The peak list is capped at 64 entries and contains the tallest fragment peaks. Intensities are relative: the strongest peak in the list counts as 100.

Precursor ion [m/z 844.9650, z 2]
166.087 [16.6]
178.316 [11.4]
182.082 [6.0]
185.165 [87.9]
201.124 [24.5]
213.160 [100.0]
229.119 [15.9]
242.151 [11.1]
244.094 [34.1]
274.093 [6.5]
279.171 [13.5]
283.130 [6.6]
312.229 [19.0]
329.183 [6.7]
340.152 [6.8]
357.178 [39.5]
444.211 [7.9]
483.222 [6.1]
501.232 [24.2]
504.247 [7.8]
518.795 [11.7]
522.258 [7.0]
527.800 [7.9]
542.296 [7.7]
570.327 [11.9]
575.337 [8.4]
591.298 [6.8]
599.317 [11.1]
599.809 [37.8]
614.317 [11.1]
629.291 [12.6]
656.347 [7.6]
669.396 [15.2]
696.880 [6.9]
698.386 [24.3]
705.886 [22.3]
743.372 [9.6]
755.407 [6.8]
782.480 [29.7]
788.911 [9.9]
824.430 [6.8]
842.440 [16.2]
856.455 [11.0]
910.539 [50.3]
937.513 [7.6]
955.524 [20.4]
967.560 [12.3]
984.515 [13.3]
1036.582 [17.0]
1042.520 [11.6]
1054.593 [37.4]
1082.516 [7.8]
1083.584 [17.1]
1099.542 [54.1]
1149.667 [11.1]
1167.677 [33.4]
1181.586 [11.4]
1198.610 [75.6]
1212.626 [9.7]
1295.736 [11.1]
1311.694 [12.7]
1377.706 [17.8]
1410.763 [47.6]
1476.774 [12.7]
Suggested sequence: VIVGGKDIQGSLQDIF - near certain, 99%
Modifications: none
Molecular formula: C76H125N19O24
Calculated monoisotopic mass: 1687.9145 Da
Explained intensity: 60%
Bonds covered: 11 of 15
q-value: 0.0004
Source protein: Cadherin-13 (CDH13, P55290)
Protein positions: 110-125
Annotated peaks:
mz,ion
166.087,y1+
185.165,a2+
201.124,int. SL
213.160,b2+
229.119,int. DI
242.151,int. IQ
244.094,int. QD
279.171,y2+
312.229,b3+
329.183,int. SLQ
357.178,int. DIQ
444.211,int. SLQD
504.247,y4-H2O+
518.795,b11-H2O++
522.258,y4+
527.800,b11++
575.337,b12-H2O++
669.396,b7+
696.880,b14-H2O++
705.886,b14++
782.480,b8+
910.539,b9+
967.560,b10+
1036.582,b11-H2O+
1054.593,b11+
1149.667,b12-H2O+
1167.677,b12+
1295.736,b13+
1377.706,y13+
1410.763,b14+
1476.774,y14+

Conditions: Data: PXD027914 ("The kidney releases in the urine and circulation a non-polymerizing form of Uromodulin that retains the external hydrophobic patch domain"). Sample: Homo sapiens. Sample conditions: method: Orbitrap Fusion Lumos, chymotrypsin digest, EThcD. The sample was digested using chymotrypsin. The spectra were recorded with HCD fragmentation.